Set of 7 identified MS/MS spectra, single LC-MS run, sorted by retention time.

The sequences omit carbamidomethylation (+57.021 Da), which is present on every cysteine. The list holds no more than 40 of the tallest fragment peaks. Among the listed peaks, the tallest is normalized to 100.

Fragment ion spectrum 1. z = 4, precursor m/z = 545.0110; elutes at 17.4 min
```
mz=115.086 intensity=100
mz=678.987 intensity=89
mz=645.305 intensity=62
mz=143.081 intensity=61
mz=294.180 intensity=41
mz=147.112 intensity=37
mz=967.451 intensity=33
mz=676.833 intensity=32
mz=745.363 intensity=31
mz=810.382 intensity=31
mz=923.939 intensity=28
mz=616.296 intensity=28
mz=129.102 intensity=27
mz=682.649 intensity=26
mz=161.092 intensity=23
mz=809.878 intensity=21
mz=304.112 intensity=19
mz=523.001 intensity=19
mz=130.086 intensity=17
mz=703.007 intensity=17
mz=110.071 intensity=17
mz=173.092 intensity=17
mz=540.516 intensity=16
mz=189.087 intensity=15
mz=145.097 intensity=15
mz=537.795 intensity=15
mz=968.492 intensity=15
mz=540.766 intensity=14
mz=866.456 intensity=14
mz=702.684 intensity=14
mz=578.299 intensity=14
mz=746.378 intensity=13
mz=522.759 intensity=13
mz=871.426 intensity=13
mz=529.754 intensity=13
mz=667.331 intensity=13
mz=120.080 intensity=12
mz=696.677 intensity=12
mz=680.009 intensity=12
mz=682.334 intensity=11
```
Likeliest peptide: AATSDLEHYDKTRHEEFK
Reliability: 0.99
Measured neutral mass: 2176.015 Da; Stretches of unproven order: D5-L6, Y9-D10, K11-E16
Fragment annotation:
  110.07 Imm-H
  115.09 a2
  120.08 Imm-F
  129.10 y1-H2O
  130.09 y1-NH3
  143.08 b2
  145.10 internal-AT-CO
  147.11 y1
  161.09 internal-TS-CO
  173.09 internal-AT
  189.09 internal-TS
  294.18 y2
  304.11 internal-TSD
  537.80 y8++
  540.52 precursor-H2O++++
  540.77 precursor-H2O++++ isotope
  616.30 y14+++
  645.31 y15+++
  676.83 y10++
  678.99 y16+++
  745.36 y11++
  809.88 y12++
  810.38 y12++ isotope
  923.94 y14++
  967.45 y15++

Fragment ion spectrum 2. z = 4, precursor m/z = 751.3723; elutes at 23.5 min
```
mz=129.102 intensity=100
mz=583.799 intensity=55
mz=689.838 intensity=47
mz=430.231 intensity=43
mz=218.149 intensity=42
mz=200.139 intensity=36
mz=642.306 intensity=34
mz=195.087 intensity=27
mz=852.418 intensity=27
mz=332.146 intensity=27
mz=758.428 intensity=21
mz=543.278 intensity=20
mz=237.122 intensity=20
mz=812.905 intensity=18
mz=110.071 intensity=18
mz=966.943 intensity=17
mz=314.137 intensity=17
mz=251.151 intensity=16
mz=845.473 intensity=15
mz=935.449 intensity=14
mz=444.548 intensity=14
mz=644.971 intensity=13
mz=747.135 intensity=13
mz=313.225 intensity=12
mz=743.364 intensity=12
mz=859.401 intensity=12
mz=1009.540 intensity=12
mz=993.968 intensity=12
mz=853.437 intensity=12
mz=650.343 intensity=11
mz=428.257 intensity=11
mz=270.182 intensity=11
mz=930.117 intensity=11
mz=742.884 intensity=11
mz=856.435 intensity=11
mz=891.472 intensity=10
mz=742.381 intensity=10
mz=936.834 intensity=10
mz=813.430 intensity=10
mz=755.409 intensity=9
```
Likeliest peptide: GHHLPSENLGKEPLDPDPSHSPSDKVGR
Reliability: 0.90
Measured neutral mass: 3001.460 Da; Stretches of unproven order: G1-H2, L4-E12, P13-D15, P16-D17, P18-R28
Fragment annotation:
  110.07 Imm-H
  195.09 b2
  314.14 b3-H2O
  332.15 b3
  430.23 internal-SDKV
  583.80 y11++
  689.84 y13++
  812.91 b15++
  852.42 y16++

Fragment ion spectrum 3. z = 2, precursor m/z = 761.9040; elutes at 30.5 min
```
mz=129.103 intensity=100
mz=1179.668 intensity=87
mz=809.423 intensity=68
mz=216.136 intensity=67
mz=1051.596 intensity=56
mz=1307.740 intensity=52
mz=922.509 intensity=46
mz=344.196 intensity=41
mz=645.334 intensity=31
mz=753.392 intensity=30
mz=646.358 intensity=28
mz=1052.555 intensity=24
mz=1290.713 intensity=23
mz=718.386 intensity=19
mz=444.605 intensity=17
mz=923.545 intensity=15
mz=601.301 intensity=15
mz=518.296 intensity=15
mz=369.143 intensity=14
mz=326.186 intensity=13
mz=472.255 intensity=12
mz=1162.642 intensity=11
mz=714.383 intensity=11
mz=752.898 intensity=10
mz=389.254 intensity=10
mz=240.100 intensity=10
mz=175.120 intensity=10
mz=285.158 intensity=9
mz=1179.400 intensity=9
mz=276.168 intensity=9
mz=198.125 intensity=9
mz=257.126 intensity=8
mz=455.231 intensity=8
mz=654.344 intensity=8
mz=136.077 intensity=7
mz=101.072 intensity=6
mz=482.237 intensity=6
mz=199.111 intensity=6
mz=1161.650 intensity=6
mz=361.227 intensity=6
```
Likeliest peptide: SKQQEIYQELTR
Reliability: 0.90
Measured neutral mass: 1521.793 Da; Stretches of unproven order: none
Fragment annotation:
  101.07 Imm-Q
  136.08 Imm-Y
  175.12 y1
  198.13 b2-H2O
  199.11 b2-NH3
  216.14 b2
  257.13 internal-QQ
  276.17 y2
  326.19 b3-H2O
  344.20 b3
  389.25 y3
  455.23 b4-NH3
  472.26 b4
  518.30 y4
  601.30 b5
  645.33 y10-H2O++
  646.36 y5
  654.34 y10++
  714.38 b6
  718.39 y11++
  752.90 precursor-H2O++
  753.39 precursor-NH3++
  809.42 y6
  922.51 y7

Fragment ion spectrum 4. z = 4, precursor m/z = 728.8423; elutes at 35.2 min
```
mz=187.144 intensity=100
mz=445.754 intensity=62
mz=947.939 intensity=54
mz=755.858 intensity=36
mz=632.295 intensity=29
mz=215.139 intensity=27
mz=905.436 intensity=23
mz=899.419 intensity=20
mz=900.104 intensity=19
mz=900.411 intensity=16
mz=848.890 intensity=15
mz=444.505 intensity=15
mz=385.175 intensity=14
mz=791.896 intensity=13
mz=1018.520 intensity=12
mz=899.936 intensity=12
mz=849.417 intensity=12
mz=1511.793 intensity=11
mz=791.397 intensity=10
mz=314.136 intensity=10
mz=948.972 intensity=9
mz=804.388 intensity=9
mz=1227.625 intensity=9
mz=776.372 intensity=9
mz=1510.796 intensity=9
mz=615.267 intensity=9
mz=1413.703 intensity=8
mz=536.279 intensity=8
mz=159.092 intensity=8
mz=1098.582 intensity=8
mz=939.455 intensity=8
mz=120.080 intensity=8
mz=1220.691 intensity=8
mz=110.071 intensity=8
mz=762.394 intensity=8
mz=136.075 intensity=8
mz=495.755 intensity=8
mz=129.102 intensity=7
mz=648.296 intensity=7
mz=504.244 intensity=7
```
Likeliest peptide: TIDNM[+15.9949]GKEIPTDAPWEAQHADKWDK
Reliability: 0.90
Measured neutral mass: 2911.340 Da; Stretches of unproven order: T1-I2, D3-I9, D12-A13, P14-K25
Fragment annotation:
  110.07 Imm-H
  129.10 y1-H2O
  159.09 Imm-W
  187.14 a2
  215.14 b2
  314.14 internal-PTD
  385.18 internal-PTDA
  504.24 y12+++
  632.30 y16+++
  755.86 y12++
  848.89 y14++
  899.42 y15++
  947.94 y16++

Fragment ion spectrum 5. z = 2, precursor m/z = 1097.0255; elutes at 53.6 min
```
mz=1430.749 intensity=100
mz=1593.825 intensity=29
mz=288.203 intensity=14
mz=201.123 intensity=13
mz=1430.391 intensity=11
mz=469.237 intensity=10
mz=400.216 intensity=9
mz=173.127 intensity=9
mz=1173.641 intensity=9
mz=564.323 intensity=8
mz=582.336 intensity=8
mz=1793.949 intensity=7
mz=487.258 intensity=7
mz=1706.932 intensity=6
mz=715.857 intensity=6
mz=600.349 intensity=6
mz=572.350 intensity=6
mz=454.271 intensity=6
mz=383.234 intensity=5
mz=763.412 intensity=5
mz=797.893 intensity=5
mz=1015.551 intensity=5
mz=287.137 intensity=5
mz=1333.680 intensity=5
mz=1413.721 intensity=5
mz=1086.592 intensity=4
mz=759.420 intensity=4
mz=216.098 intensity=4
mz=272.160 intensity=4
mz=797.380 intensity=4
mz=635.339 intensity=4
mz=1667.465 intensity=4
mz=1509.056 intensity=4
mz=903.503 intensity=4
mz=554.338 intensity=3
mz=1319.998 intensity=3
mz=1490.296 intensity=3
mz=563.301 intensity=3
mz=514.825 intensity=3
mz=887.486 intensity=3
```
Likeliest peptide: SLAQSLYPCSAQQLNEDLR
Reliability: 0.90
Measured neutral mass: 2192.036 Da; Stretches of unproven order: S1-L2, P8-D17, L18-R19
Fragment annotation:
  173.13 a2
  201.12 b2
  272.16 b3
  287.14 internal-AQS
  288.20 y2
  400.22 b4
  469.24 b5-H2O
  487.26 b5
  582.34 b6-H2O
  763.41 b7
  797.38 y13++

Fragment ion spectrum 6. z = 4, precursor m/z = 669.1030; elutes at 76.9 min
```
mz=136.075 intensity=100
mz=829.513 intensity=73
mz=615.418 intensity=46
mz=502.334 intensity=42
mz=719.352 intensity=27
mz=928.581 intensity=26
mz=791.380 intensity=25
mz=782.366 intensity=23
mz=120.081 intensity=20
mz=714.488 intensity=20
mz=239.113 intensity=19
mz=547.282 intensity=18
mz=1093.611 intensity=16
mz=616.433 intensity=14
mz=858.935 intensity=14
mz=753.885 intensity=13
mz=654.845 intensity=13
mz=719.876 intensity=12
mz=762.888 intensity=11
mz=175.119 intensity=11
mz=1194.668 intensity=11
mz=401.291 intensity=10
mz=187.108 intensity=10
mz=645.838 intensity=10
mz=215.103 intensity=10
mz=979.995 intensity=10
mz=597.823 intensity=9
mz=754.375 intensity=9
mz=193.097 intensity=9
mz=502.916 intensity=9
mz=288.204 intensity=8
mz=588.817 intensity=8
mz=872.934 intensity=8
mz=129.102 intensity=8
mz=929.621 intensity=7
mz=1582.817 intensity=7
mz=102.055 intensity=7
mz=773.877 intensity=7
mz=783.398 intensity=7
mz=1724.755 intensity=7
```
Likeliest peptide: THLDRLEEVTNESGYVDVLTLLR with an M+1 precursor
Reliability: 0.90
Measured neutral mass: 2672.383 Da (M+1 peak); Stretches of unproven order: T1-H2, L3-V9, T10-E12, S13-G14
Fragment annotation:
  102.06 Imm-E
  136.08 Imm-Y
  175.12 y1
  187.11 internal-VD-CO
  215.10 internal-VD
  239.11 b2
  288.20 y2
  401.29 y3
  502.33 y4
  547.28 b9++
  615.42 y5
  714.49 y6
  719.35 b12++
  782.37 b14-H2O++
  791.38 b14++
  829.51 y7
  928.58 y8

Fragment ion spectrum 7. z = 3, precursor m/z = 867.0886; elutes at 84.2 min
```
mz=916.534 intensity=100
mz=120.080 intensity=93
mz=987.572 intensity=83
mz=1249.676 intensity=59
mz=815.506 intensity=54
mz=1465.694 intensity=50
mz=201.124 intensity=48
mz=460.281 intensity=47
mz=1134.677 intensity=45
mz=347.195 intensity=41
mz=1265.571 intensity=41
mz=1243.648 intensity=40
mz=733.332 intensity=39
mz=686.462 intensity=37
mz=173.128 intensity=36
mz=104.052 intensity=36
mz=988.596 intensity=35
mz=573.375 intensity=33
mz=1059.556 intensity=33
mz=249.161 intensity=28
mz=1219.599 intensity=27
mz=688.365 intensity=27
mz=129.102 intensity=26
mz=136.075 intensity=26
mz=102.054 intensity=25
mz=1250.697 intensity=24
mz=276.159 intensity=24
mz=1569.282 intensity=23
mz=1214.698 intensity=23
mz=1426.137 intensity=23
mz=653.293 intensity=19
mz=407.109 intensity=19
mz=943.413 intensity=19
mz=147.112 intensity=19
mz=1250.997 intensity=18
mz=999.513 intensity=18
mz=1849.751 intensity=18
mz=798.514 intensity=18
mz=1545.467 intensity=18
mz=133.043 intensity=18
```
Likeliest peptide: ISTEEKLEECMDFATELILAEK
Reliability: 0.90
Measured neutral mass: 2598.244 Da; Stretches of unproven order: I1-S2, T3-K6, L7-M11
Fragment annotation:
  102.05 Imm-E
  104.05 Imm-M
  120.08 Imm-F
  129.10 y1-H2O
  133.04 Imm-C(cam)
  147.11 y1
  173.13 a2
  201.12 b2
  276.16 y2
  347.20 y3
  407.11 internal-CMD
  460.28 y4
  573.38 y5
  686.46 y6
  688.37 b6
  733.33 b12++
  815.51 y7
  916.53 y8
  987.57 y9
  1249.68 y11

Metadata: The sample comes from Homo sapiens. Proteins were subjected to digestion with trypsin. Fragmentation mode: HCD.